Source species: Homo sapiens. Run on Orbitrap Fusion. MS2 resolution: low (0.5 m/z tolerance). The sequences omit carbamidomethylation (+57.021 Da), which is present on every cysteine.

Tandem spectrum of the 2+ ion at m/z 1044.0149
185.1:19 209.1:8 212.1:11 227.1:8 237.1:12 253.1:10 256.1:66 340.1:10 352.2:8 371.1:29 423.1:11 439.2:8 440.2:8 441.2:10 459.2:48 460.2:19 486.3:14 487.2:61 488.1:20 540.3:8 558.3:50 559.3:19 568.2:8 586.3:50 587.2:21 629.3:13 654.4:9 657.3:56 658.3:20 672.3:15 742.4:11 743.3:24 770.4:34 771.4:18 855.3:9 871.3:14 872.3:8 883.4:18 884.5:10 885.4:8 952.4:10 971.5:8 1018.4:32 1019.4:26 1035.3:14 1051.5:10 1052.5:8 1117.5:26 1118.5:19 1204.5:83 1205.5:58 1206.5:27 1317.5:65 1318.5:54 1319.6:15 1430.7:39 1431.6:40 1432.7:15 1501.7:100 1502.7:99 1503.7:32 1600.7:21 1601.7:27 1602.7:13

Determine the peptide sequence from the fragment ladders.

A precursor at m/z 1044.0149 with charge 2+ means a neutral mass of 2086.015 Da.

y series, C-terminal residue first, counted from water plus a proton (19.018):
y? 185.1: +166.1 = a stretch of undetermined residues
y? 256.1: +71.0 = A
y? 371.1: +115.0 = D
y? 486.3: +115.2 = D
y? 672.3: +186.0 = W
y? 743.3: +71.0 = A
y? 871.3: +128.0 = K/Q
y? 1018.4: +147.1 = F
y? 1117.5: +99.1 = V
y? 1204.5: +87.0 = S
y? 1317.5: +113.0 = L/I
y? 1430.7: +113.2 = L/I
y? 1501.7: +71.0 = A
y? 1600.7: +99.0 = V
Last y ion to MH+: 486.3 = a stretch of undetermined residues

b-ion series, N-terminus onward, starting at 1.007 (a proton):
b? 487.2: +486.2 = a stretch of undetermined residues
b? 586.3: +99.1 = V
b? 657.3: +71.0 = A
b? 770.4: +113.1 = L/I
b? 883.4: +113.0 = L/I
b? 1601.7: +718.3 = a stretch of undetermined residues

Together the steps give <486.2>VALLSVF(K/Q)AWDDA<166.1>, with each open stretch written as its mass. L stands for leucine or isoleucine, which have the same mass.

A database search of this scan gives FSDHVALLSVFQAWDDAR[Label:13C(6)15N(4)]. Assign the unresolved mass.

486.2: FSDH, 486.186 by calculation
166.1: R[Label:13C(6)15N(4)], 166.109 by calculation
The whole peptide comes to 2086.015 Da, against 2086.015 measured.

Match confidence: 99%
Assignments:
  185.1 y1
  256.1 y2
  371.1 y3
  486.3 y4
  487.2 b4
  488.1 b4 13C
  558.3 a5
  568.2 b5-H2O
  586.3 b5
  587.2 b5 13C
  629.3 a6
  657.3 b6
  658.3 b6 13C
  672.3 y5
  742.4 a7
  743.3 y6
  770.4 b7
  771.4 b7 13C
  855.3 a8
  871.3 y7
  872.3 y7 13C
  883.4 b8
  884.5 b8 13C
  952.4 b9-H2O
  1018.4 y8
  1019.4 y8 13C
  1051.5 b10-H2O
  1052.5 b10-H2O 13C
  1117.5 y9
  1118.5 y9 13C
  1204.5 y10
  1205.5 y10 13C
  1317.5 y11
  1318.5 y11 13C
  1430.7 y12
  1431.6 y12 13C
  1501.7 y13
  1502.7 y13 13C
  1600.7 y14
  1601.7 b14
  1602.7 b14 13C